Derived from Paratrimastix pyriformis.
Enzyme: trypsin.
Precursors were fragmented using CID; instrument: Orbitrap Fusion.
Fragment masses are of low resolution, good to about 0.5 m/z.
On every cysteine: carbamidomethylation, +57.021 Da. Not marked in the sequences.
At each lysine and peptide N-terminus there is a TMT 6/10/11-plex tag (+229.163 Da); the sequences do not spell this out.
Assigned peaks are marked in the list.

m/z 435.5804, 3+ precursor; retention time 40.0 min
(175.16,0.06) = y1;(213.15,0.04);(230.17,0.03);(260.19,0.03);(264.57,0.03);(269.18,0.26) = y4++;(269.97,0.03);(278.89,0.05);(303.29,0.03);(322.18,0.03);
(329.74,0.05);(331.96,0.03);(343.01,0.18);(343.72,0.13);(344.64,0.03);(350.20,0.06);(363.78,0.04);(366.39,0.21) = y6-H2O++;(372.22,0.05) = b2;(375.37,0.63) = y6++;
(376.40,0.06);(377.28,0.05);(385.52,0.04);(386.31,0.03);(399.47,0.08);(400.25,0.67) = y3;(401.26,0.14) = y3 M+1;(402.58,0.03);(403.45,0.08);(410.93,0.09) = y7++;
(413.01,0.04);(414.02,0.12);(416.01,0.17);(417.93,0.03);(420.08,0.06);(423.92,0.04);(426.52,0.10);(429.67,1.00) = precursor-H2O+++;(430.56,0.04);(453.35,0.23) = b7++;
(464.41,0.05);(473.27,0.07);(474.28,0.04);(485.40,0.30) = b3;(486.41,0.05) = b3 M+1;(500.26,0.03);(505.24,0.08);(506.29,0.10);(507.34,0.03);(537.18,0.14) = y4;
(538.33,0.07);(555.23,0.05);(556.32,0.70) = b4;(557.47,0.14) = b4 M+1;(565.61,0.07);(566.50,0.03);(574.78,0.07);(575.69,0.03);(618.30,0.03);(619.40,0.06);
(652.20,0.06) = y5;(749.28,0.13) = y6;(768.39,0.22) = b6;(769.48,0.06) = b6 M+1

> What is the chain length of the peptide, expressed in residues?
Length: 10 residues.

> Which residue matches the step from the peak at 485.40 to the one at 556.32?
Peak-to-peak difference 70.92; matches alanine (A), residue mass 71.04.

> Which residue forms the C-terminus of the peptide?
Arginine, symbol R.

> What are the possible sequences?
AALAPDHPQR
Assignment confidence: 99%